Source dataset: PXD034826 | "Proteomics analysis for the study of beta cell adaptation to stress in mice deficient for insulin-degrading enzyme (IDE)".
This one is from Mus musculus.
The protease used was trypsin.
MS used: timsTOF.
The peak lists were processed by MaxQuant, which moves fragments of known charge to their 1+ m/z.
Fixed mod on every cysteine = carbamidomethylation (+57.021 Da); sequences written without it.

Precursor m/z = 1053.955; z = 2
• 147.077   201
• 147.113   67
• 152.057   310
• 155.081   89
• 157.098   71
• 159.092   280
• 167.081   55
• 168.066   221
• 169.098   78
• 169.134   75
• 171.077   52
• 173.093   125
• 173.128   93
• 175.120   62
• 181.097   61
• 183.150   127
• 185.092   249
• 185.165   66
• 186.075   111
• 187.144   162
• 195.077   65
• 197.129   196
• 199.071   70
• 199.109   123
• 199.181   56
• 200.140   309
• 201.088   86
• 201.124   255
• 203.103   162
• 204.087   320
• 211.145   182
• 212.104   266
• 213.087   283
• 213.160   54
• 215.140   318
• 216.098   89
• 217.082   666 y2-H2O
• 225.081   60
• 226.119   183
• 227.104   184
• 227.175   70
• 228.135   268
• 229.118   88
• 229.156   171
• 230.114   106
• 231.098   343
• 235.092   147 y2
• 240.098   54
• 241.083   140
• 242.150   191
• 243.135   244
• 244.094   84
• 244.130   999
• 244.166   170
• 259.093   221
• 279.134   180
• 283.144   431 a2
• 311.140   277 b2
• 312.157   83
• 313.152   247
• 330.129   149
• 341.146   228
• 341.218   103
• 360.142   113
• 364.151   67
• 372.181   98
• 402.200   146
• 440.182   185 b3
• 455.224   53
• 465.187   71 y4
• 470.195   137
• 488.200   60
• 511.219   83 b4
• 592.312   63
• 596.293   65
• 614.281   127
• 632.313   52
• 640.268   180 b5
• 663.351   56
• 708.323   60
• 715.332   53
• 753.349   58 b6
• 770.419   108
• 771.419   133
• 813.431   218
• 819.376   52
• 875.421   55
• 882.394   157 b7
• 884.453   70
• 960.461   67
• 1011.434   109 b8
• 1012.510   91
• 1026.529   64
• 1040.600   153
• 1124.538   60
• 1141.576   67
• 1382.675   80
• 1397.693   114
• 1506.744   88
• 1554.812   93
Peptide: FYEAELEELDFQGATEES - high
Chemical formula: C93H131N19O37
Calculated monoisotopic mass: 2105.8953 Da
Cleavages seen: 9 of 17
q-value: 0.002